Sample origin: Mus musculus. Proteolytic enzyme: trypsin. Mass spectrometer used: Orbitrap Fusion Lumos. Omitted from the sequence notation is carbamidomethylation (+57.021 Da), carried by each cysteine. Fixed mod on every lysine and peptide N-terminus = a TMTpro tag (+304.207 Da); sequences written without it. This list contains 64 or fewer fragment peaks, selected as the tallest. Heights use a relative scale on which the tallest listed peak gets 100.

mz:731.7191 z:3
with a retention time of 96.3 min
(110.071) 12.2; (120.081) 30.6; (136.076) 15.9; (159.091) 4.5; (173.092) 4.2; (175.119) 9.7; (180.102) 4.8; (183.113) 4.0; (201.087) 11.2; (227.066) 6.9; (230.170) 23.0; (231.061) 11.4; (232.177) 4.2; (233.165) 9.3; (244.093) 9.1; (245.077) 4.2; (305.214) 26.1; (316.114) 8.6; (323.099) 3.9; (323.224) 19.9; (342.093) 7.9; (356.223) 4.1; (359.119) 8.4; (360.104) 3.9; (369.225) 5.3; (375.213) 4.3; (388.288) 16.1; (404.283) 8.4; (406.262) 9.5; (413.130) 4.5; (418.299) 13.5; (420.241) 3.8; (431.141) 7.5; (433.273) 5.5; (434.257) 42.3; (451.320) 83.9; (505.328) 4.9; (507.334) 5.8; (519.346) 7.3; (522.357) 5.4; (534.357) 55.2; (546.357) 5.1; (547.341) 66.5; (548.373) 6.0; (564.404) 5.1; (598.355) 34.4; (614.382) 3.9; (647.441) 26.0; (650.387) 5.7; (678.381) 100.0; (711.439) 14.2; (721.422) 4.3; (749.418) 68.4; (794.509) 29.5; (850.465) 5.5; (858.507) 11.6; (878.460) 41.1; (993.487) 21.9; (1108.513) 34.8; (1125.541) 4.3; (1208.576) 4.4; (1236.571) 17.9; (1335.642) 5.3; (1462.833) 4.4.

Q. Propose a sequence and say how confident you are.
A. EIMAEDDQVFLM[Oxidation]K, probability 99%

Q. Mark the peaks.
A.
y1 +K 451.32
y2 +M[Oxidation] 598.36
y3 +L 711.44
y3++ 356.22
y4 +F 858.51
b1 +E 434.26
b2 +I 547.34
b3 +M 678.38
b4 +A 749.42
b5 +E 878.46
b6 +D 993.49
b7 +D 1108.51
b8 +Q 1236.57
b9 +V 1335.64
y2-CH4SO 534.36
y3-CH4SO 647.44
y4-CH4SO 794.51
a1 406.26
a2 519.35
a3 650.39
a4 721.42
a5 850.47
a8 1208.58
internal-AE-CO 173.09
internal-AE 201.09
internal-ED-H2O 227.07
internal-DD 231.06
internal-DQ 244.09
internal-ED 245.08
internal-AED 316.11
internal-EDD-H2O 342.09
internal-DDQ 359.12
internal-EDD 360.10
internal-AEDD 431.14
F immonium 120.08
intact tag 305.21

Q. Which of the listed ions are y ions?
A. y1, y2, y3 and y4.

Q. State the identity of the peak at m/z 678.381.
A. m/z 678.381 is identified as b3, representing the first 3 residues (EIM), charge 1+.

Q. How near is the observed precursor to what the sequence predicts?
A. theoretical_mz=731.7191; error=0.0 ppm.